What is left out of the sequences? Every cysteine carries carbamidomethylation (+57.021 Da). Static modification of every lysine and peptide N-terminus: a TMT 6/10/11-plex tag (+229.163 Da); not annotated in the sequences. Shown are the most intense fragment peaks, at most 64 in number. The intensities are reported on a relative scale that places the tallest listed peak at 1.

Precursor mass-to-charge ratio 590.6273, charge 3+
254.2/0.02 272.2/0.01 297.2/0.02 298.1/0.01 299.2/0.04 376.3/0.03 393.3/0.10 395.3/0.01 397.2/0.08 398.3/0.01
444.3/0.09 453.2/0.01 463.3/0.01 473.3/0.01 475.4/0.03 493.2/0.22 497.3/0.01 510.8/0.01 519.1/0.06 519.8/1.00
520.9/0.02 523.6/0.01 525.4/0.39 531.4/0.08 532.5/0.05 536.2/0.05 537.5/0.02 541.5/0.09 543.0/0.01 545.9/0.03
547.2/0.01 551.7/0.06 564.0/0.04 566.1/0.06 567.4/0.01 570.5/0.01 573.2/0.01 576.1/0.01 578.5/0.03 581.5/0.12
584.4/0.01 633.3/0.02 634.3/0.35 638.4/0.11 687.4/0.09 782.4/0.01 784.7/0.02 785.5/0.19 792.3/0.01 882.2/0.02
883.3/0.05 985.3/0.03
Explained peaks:
y_8(2+) 519.8
b_4-H3PO4 634.3
b_6(2+) or b_7-H3PO4(2+) 493.2
y_6 785.5
b_8-H2O(2+) 581.5
y_11-H3PO4(2+) 638.4
y_6(2+) 393.3
y_11(2+) 687.4
b_6-H3PO4(2+) 444.3
b_8-H3PO4(2+) or b_7(2+) 541.5
b_1 397.2
b_6 985.3
y_1 376.3
b_1 M+1 398.3
Peptide: S[Phospho]PGT[Phospho]PRPPGASK, very strong
Mods: phosphorylation on S1 and phosphorylation on T4; Precursor mass error: -4.5 ppm; Bonds covered: 4 of 11; Species: Homo sapiens; Residues the ladder does not order: P2-T4, P5-R6, P7-S11

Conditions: The sample was prepared from Homo sapiens. The study examines how short (3 h) amino acid withdrawal remodels the phosphoproteome of cytosolic and nuclear fractions of HEK293T cells. Fractionated samples from fed and starved cells were combined by TMT labelling, enriched for phosphopeptides and split into high-pH fractions. Conditions of this sample: strain: HEK293T; material: cells; extract: phosphopeptide enrichment (Fe-NTA); fraction: 4. For digestion, trypsin was used. MS2 spectra: CID, acquired on Orbitrap Fusion Lumos. The fragment scans are low resolution (about ±0.5 m/z).